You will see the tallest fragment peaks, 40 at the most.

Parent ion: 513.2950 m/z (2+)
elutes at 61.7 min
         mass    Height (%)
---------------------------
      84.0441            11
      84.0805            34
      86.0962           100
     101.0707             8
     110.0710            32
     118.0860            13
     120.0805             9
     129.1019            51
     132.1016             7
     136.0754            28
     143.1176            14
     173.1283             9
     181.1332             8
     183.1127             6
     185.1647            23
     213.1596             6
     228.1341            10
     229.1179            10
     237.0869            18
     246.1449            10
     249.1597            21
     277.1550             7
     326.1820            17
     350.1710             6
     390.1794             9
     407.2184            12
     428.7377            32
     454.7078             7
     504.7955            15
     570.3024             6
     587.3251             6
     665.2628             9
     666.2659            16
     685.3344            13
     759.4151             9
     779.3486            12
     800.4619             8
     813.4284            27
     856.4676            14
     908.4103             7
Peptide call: VLKDLMHGL (near certain)
Mods: none | Calculated monoisotopic mass: 1024.5739 Da | Backbone bonds with an ion: 6 of 8 | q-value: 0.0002 | Protein's organism: Homo sapiens
Peak labels:
- 86.0962: immonium L/I
- 84.0805: immonium K-NH3
- 110.0710: immonium H
- 813.4284: y7
- 185.1647: a2
- 326.1820: y3
- 685.3344: y6
- 407.2184: y7++
- 229.1179: y4++
- 132.1016: y1
- 570.3024: y5
- 213.1596: b2

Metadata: Species sampled: Homo sapiens. The sample: run type: fraction series; strain: SK-N-MC expressing HLA-A*02:01; material: cells; health: Ewing sarcoma; treatment: interferon gamma; dose: 100 IU/mL; time: 24 h; extract: HLA class I peptides (bb7.2 immunoprecipitation); fraction: 3. Protease digestion: not performed. Acquisition details: instrument Orbitrap Fusion, fragmentation HCD.